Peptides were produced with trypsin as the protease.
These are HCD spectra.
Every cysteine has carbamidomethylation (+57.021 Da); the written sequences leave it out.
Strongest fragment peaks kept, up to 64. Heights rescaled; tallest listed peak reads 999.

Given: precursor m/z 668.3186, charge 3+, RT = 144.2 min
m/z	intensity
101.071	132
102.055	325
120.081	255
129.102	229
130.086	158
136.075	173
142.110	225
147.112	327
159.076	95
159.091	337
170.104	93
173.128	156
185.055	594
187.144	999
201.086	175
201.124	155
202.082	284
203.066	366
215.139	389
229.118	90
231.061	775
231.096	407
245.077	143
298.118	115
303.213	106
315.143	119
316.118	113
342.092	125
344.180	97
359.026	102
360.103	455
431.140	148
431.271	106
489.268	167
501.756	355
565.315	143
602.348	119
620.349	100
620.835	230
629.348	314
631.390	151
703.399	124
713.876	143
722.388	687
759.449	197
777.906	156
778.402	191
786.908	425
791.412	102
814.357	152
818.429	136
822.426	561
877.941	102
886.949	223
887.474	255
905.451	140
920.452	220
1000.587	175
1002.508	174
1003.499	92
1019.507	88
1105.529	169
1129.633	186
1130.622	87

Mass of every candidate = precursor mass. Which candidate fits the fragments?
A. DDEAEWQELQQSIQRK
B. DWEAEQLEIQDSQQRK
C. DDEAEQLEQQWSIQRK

Option A. Matched b and y ions stand at 16 for A, 4 for B and 11 for C.

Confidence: high
Ions assigned:
  231.061 b2
  722.388 y11++
  822.426 y13++
  360.103 b3
  786.908 y12++
  203.066 a2
  159.091 imm W
  147.112 y1
  102.055 imm E
  629.348 y10++
  620.835 y10-NH3++
  129.102 y1-H2O
  886.949 y14++
  759.449 y6
  778.402 y12-NH3++
  1129.633 y9
  1000.587 y8
  201.086 int EA
  130.086 y1-NH3
  777.906 y12-H2O++
  173.128 int SI-CO
  201.124 int SI
  631.390 y5
  431.140 b4
  565.315 y9++
  245.077 int DE
  713.876 y11-NH3++
  101.071 imm Q
  342.092 b3-H2O
  315.143 int WQ
  431.271 y3
  303.213 y2
  877.941 y14-H2O++